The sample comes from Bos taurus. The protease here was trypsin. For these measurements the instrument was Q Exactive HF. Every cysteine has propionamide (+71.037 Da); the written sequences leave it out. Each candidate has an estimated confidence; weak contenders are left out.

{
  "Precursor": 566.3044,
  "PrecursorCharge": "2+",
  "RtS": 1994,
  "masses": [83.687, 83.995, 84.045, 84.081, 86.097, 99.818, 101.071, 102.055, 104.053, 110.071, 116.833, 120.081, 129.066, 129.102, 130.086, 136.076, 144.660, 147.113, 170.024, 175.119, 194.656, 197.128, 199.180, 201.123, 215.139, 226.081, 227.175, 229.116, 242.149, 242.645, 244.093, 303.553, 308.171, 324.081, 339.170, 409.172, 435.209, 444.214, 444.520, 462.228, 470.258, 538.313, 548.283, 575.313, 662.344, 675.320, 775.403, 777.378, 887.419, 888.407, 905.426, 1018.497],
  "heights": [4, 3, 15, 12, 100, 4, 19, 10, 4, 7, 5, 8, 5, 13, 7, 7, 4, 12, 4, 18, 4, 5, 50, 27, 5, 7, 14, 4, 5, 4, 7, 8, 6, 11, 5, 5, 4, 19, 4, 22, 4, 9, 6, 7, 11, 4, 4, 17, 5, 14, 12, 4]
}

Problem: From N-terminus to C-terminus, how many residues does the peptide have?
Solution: 11 residues.

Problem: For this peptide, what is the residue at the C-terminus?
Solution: K, lysine.

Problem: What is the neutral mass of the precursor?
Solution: M = (m/z − 1.00728) × 2 = 1130.594 Da.

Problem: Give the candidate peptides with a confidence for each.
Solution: LLQDSLGGNSK [0.99]

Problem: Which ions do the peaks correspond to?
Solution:
- 84.045: immonium Q-NH3
- 84.081: immonium K-NH3
- 86.097: immonium L/I
- 101.071: immonium Q
- 129.102: y1-H2O
- 130.086: y1-NH3
- 147.113: y1
- 199.180: a2
- 201.123: int(SL)
- 227.175: b2
- 242.149: int(LQ)
- 244.093: int(QD)
- 444.214: y5-H2O
- 462.228: y5
- 470.258: b4
- 575.313: y6
- 662.344: y7
- 777.378: y8
- 887.419: y9-H2O
- 888.407: y9-NH3
- 905.426: y9
- 1018.497: y10

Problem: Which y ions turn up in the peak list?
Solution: y1, y5, y6, y7, y8, y9 and y10.

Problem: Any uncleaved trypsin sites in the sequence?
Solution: It has none.